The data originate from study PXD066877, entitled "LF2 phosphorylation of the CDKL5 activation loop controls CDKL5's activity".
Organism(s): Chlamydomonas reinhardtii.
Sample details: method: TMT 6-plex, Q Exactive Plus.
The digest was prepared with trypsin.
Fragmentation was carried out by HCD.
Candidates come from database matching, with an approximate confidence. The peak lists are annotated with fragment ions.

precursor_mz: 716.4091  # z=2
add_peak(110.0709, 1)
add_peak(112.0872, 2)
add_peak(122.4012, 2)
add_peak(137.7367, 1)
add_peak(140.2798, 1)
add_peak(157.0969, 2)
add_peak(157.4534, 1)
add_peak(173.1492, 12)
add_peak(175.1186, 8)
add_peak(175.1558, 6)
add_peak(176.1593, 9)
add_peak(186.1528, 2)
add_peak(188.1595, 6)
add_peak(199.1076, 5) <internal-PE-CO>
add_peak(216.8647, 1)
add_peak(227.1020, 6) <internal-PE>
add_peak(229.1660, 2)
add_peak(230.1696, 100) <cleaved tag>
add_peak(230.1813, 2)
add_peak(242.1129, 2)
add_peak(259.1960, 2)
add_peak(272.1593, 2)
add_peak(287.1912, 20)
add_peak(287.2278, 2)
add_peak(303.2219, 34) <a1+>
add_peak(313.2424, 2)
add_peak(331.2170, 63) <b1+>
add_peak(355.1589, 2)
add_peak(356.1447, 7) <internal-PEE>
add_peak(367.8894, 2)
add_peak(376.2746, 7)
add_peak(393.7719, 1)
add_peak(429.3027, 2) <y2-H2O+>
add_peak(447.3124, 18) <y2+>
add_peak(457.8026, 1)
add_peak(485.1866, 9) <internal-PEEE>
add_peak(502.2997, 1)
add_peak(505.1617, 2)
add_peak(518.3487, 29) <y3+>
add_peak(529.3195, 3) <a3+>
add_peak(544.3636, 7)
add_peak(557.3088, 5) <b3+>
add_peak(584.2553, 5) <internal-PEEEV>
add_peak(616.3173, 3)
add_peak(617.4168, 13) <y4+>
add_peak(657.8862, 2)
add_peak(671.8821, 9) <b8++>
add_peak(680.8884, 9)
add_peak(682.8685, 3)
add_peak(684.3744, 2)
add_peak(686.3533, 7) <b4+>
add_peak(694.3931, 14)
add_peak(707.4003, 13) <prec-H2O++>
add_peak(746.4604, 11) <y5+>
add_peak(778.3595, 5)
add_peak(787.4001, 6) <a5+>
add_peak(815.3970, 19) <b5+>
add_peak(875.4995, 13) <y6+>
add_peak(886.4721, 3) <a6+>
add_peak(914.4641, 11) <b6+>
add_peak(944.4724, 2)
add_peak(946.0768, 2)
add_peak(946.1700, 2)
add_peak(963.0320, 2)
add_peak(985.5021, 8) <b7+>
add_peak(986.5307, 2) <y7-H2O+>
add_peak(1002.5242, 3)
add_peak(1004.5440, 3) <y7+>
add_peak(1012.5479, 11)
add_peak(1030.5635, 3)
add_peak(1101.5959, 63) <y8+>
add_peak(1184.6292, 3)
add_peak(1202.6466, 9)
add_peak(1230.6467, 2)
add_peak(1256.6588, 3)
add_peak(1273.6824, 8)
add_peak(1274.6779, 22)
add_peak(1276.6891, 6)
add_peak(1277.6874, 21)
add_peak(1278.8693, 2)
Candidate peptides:
1) [TMT6plex]-TPEEEVAK[TMT6plex]A - 99%
PTMs: a TMT 6/10/11-plex tag on the N-terminus and a TMT 6/10/11-plex tag on K8; Formula: C57[13C]8H108N12[15N]2O21; Precursor error: +1.0 ppm; Intensity explained: 65%; Protein match: Phototropin (PHOT, Q8LPD9); Position in protein: 332-340; Species: Chlamydomonas reinhardtii; Neutral mass: 1430.804 Da; Order not fixed by the main ion series: none